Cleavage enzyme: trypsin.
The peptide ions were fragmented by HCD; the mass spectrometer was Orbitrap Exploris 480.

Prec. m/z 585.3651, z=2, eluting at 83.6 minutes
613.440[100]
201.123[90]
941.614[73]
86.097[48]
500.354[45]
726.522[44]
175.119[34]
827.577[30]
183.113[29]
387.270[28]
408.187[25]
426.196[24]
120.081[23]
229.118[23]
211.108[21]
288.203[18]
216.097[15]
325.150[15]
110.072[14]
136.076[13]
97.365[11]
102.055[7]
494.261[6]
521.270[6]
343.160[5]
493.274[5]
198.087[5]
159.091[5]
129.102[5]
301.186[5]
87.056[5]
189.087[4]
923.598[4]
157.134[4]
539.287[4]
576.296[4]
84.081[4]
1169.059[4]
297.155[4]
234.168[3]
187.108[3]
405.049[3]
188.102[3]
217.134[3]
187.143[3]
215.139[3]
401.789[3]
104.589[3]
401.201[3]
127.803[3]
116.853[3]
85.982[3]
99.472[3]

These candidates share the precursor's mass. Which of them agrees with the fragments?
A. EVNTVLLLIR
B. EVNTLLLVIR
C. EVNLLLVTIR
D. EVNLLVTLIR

Answer: B (EVNTLLLVIR). The b and y ion matches total 7 for A, 10 for B, 6 for C and 6 for D.

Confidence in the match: near certain, 99%
Fragment matches:
m/z 86.097: imm L/I
m/z 87.056: imm N
m/z 102.055: a1
m/z 175.119: y1
m/z 187.143: internal TL-CO
m/z 188.102: internal NT-CO
m/z 198.087: internal NT-H2O
m/z 201.123: a2
m/z 211.108: b2-H2O
m/z 215.139: internal TL
m/z 216.097: internal NT
m/z 229.118: b2
m/z 288.203: y2
m/z 325.150: b3-H2O
m/z 343.160: b3
m/z 387.270: y3
m/z 426.196: b4-H2O
m/z 500.354: y4
m/z 539.287: b5-H2O
m/z 613.440: y5
m/z 726.522: y6
m/z 827.577: y7
m/z 923.598: y8-H2O
m/z 941.614: y8